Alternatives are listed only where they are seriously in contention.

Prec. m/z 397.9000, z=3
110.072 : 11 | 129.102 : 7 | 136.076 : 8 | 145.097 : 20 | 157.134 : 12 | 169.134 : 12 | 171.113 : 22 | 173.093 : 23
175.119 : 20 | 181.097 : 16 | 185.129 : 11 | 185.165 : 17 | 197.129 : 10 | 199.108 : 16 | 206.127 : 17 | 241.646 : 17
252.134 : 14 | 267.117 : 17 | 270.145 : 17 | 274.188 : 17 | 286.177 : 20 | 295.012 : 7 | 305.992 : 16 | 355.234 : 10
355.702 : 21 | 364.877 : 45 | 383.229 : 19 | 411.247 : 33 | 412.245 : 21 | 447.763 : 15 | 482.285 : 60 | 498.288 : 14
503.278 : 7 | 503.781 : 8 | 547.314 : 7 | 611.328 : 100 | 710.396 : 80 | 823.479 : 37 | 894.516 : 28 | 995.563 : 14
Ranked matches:
* VPTALVEAHVR [almost certain, 99%]
Modified residues: none | Calculated mass: 1190.6772 Da | Error: +0.8 ppm | Taxon: Homo sapiens | Precursor neutral mass: 1190.678 Da
Peaks accounted for:
110.072 : 11 H immonium | 129.102 : 7 unassigned | 136.076 : 8 unassigned | 145.097 : 20 internal TA-CO | 157.134 : 12 internal AL-CO | 169.134 : 12 a(2) | 171.113 : 22 internal PT-CO | 173.093 : 23 internal TA
175.119 : 20 y(1) | 181.097 : 16 internal PT-H2O | 185.129 : 11 internal AL | 185.165 : 17 unassigned | 197.129 : 10 b(2) | 199.108 : 16 internal PT | 206.127 : 17 y(3)²⁺ | 241.646 : 17 y(4)²⁺
252.134 : 14 internal PTA-H2O | 267.117 : 17 unassigned | 270.145 : 17 internal PTA | 274.188 : 17 y(2) | 286.177 : 20 internal TAL | 295.012 : 7 unassigned | 305.992 : 16 unassigned | 355.234 : 10 unassigned
355.702 : 21 y(6)²⁺ | 364.877 : 45 y(10)³⁺ | 383.229 : 19 internal PTAL | 411.247 : 33 y(3) | 412.245 : 21 y(7)²⁺ | 447.763 : 15 y(8)²⁺ | 482.285 : 60 y(4) | 498.288 : 14 y(9)²⁺
503.278 : 7 unassigned | 503.781 : 8 unassigned | 547.314 : 7 unassigned | 611.328 : 100 y(5) | 710.396 : 80 unassigned | 823.479 : 37 y(7) | 894.516 : 28 y(8) | 995.563 : 14 y(9)

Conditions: The biological material was derived from Homo sapiens. The data were collected using HCD fragmentation.